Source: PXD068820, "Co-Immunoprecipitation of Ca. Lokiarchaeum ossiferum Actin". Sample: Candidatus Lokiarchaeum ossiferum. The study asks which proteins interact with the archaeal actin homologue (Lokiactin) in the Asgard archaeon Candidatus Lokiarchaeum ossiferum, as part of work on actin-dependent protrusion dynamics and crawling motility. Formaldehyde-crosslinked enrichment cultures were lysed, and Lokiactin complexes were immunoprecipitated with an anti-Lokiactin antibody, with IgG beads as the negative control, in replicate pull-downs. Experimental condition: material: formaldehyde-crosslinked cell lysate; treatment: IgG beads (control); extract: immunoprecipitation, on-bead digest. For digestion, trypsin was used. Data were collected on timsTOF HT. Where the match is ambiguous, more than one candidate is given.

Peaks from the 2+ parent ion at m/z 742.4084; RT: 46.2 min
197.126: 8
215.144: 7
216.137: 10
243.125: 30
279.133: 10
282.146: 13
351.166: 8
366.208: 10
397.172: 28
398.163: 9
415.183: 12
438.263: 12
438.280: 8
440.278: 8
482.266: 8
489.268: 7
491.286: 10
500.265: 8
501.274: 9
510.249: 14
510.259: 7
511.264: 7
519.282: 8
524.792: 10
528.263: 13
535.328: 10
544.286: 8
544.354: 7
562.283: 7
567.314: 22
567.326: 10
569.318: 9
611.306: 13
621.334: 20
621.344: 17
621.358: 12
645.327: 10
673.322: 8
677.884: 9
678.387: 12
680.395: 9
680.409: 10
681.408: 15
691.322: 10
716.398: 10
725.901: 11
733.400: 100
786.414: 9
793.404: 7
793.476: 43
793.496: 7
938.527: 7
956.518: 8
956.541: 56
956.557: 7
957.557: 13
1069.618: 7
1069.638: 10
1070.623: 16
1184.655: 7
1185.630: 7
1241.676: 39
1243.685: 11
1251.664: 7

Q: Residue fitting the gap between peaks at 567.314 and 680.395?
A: Peak-to-peak difference 113.081; matches leucine or isoleucine (L/I), residue mass 113.084.

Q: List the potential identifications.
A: ELGDLYLIEYKK
Chance of being right: 0.99
Competing matches: n/a

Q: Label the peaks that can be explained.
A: 282.15 b3-H2O, 397.17 b4-H2O, 415.18 b4, 438.26 y3, 510.26 b5-H2O, 519.28 internal-YLIE, 528.26 b5, 535.33 y8 2+, 567.31 y4, 621.34 y10 2+, 673.32 b6-H2O, 677.88 y11 2+, 678.39 y11 2+ isotope, 680.40 y5, 691.32 b6, 733.40 parent-H2O 2+, 786.41 b7-H2O, 793.48 y6, 938.53 y7-H2O, 956.54 y7, 1069.64 y8, 1184.66 y9, 1241.68 y10

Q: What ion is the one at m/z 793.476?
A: Peak at m/z 793.476, assigned y6: the last 6 residues (LIEYKK), charge 1+.

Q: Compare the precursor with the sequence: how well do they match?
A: Calc. m/z 742.4058, error +3.5 ppm.

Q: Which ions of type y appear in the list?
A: y3, y4, y5, y6, y7, y8, y9, y10 and y11.